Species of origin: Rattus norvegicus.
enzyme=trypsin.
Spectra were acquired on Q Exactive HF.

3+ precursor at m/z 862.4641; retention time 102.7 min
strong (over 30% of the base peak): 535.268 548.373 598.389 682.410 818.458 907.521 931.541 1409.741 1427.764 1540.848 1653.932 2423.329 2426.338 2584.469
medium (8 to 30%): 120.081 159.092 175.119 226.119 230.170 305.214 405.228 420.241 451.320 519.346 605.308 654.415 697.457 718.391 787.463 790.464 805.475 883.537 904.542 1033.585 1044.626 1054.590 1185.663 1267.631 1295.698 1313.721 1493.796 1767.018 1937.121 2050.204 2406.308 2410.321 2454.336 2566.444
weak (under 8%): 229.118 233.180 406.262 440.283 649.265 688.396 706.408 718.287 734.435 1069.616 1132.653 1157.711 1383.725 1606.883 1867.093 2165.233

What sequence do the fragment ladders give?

With m/z 862.4641 and charge 3+, the precursor has a neutral mass of 2584.370 Da.

y ladder from the C-terminus, baseline water + proton = 19.018:
y1 451.320: +432.302 = K(+304.21)
y2 598.389: +147.069 = F
y3 697.457: +99.068 = V
y4 883.537: +186.080 = W
y5 1069.616: +186.079 = W
Subtract the last y ion from the whole peptide (MH+): 1515.76 = a gap, left open

From a start of one proton (1.007), the b ions read from the N-terminal end:
b1 406.262: +405.255 = T with the terminal +304.21
b2 519.346: +113.084 = L/I
b3 682.410: +163.064 = Y
b5 907.521: +225.111 = a gap, perhaps P + Q
b6 1054.590: +147.069 = F

Across the two ladders, b 1054.590 to the complement of y 1069.616: 462.18 = a gap, left open

Reading, N- to C-terminus: (tmtpro)-TLY[gap 225.111]F[gap 462.18]WWVFK(tmtpro) (unresolved stretches are given as masses). L stands for leucine or isoleucine, which have the same mass.

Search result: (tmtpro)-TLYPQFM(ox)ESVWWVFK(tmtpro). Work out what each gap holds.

PQ accounts for the 225.111 gap (calc. 225.111).
M(ox)ESV accounts for the 462.18 gap (calc. 462.178).
Total: 2584.369 Da calculated, 2584.370 Da from the precursor.

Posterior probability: 99%
Fragment matches:
120.081	F immonium
159.092	W immonium
305.214	intact tag
406.262	b1
451.320	y1
519.346	b2
598.389	y2
649.265	PQFM(ox)E internal
654.415	a3
682.410	b3
697.457	y3
883.537	y4
907.521	b5
1054.590	b6
1069.616	y5